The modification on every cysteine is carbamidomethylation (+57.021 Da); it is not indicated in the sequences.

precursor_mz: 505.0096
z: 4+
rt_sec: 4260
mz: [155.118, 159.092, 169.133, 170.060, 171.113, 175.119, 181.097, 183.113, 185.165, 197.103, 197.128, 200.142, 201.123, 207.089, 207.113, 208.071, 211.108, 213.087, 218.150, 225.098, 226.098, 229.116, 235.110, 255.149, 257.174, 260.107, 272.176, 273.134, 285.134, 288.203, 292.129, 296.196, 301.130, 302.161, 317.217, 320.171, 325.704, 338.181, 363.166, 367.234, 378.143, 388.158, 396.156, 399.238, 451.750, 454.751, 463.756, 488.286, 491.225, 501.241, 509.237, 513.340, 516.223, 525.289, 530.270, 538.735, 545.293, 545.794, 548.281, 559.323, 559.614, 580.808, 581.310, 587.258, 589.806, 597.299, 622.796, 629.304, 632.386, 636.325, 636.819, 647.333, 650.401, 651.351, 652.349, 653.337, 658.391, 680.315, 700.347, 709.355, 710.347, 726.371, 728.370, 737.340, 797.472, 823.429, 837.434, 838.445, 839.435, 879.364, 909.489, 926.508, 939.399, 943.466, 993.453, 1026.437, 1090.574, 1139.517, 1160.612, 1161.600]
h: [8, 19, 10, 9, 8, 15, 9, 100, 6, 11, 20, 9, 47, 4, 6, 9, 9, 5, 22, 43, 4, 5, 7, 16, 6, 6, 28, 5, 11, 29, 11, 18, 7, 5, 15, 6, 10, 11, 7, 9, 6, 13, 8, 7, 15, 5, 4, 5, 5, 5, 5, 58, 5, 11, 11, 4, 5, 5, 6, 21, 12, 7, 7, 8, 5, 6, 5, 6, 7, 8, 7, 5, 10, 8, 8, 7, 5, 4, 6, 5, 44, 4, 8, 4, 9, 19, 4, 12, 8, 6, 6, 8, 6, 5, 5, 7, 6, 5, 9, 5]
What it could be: {"EVLSHYQAYEFHPVVAK": 0.99}
PTMs: none | Molecular formula: C95H137N23O26 | Mass error: -0.6 ppm | Share of listed intensity explained: 31% | Backbone bonds with an ion: 11 of 16 | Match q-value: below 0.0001 | Protein: Isoleucine--tRNA ligase (ileS, Q1LJB8) | Residues the ladder does not order: E1-V2, L3-S4, Y6-Q7, P13-V14, A16-K17
Annotated peaks: 201.123 is a(2)+, 211.108 is b(2)-H2O+, 218.150 is y(2)+, 229.116 is b(2)+, 257.174 is y(5)++, 296.196 is internal PVV, 317.217 is y(3)+, 320.171 is internal LSH-H2O, 325.704 is y(6)++, 338.181 is internal LSH, 363.166 is internal YQA, 367.234 is internal PVVA, 399.238 is y(7)++, 454.751 is y(8)-H2O++, 463.756 is y(8)++, 513.340 is y(5)+, 516.223 is internal SHYQ, 530.270 is y(13)+++, 545.293 is y(9)++, 545.794 is y(9)++ isotope, 548.281 is b(5)-H2O+, 580.808 is y(10)++, 581.310 is y(10)++ isotope, 636.325 is y(11)-NH3++, 650.401 is y(6)+, 726.371 is y(12)++, 797.472 is y(7)+, 909.489 is y(8)-NH3+, 926.508 is y(8)+, 1160.612 is y(10)+

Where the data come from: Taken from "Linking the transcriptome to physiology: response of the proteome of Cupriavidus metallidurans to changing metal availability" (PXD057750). The specimen is from Cupriavidus metallidurans CH34. Digestion protease: trypsin. Fragmentation by HCD; spectra measured on Orbitrap Exploris 480.